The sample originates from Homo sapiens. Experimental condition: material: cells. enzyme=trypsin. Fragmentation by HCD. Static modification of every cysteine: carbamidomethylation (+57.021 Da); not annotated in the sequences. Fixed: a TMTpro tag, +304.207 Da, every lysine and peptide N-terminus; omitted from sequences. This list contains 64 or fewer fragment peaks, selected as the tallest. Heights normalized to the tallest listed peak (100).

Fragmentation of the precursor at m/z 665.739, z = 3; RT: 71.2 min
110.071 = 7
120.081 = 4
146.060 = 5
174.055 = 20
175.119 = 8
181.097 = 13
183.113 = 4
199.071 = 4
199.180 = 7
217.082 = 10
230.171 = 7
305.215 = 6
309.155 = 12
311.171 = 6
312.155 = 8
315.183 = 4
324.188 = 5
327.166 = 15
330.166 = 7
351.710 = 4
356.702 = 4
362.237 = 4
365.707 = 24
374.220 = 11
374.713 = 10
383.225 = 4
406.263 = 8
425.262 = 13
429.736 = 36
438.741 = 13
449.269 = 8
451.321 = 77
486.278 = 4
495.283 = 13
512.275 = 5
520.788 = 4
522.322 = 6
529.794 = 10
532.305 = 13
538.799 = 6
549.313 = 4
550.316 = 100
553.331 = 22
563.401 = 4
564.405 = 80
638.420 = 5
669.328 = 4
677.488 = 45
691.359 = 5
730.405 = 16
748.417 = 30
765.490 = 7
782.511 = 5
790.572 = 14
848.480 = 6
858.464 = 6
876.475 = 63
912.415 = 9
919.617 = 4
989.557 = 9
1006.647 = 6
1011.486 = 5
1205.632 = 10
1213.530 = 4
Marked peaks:
int SE-H2O	199.07
int SE	217.08
intact tag	305.22
int PTQ-H2O	309.16
int ISE-H2O	312.16
int PTQ	327.17
int ISE	330.17
b1	362.24
b2	449.27
y1	451.32
a3	522.32
b3-H2O	532.31
b3	550.32
y2	564.41
y3	677.49
b5-H2O	730.41
b5	748.42
y4	790.57
a6	848.48
b6-H2O	858.46
b6	876.48
y5	919.62
b7	989.56
y6	1006.65
b9	1205.63
Top candidate: GSTPTQISEIIIK (confident, 99%)
PTMs: only the fixed ones | Elemental formula: C77[13C]14H157N17[15N]4O27 | Theoretical neutral mass: 1994.1909 Da | Backbone bonds with an ion: 11 of 12 | Source protein: E3 ubiquitin-protein ligase MYCBP2 (MYCBP2, O75592) | Protein positions: 4165-4177 | Species: Homo sapiens | Observed mass: 1994.195 Da